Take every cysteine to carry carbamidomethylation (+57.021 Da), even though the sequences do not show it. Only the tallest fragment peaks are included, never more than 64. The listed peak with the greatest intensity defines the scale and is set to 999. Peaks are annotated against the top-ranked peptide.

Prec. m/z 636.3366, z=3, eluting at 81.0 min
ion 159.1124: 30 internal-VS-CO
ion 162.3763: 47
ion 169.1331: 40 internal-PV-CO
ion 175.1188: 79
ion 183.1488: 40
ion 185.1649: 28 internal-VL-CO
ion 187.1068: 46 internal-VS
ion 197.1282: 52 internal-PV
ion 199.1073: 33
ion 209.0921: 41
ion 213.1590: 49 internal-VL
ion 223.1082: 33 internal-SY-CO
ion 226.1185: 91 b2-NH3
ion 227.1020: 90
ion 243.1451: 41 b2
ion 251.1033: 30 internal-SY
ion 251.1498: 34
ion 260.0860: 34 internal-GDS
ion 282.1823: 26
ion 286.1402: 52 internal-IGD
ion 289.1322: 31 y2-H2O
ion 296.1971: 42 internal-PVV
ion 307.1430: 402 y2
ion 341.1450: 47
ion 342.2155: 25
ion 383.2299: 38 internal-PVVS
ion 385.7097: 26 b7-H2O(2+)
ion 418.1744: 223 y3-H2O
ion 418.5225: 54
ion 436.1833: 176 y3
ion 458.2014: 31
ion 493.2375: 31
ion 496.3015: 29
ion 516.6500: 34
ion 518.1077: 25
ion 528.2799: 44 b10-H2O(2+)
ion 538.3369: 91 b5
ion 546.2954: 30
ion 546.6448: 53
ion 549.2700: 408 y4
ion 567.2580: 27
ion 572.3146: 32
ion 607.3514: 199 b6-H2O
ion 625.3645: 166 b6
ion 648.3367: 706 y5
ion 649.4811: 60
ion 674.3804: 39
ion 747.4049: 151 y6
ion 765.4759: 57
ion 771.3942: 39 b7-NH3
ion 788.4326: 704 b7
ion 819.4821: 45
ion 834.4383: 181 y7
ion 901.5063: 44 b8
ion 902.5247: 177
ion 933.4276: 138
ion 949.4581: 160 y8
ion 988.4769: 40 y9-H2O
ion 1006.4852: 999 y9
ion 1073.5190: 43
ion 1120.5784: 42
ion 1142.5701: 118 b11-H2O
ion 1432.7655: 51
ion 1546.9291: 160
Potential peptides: {"NKPVVSYIGDSVVLECK": "99%"}
PTMs: only the fixed ones
Precursor error: +0.5 ppm
Bonds covered: 12 of 16
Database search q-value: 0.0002
Protein match: Embigin-like (LOC113080831, A0A6P6NI70)
Location: 157-173
Observed mass: 1905.988 Da

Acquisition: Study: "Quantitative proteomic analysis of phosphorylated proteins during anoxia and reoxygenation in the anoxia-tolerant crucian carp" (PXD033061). The sample originates from Carassius carassius. Conditions of this sample: material: brain; extract: phosphopeptides (TiO2 enrichment). Proteolytic enzyme: trypsin. Measurements were performed with Q Exactive as the instrument.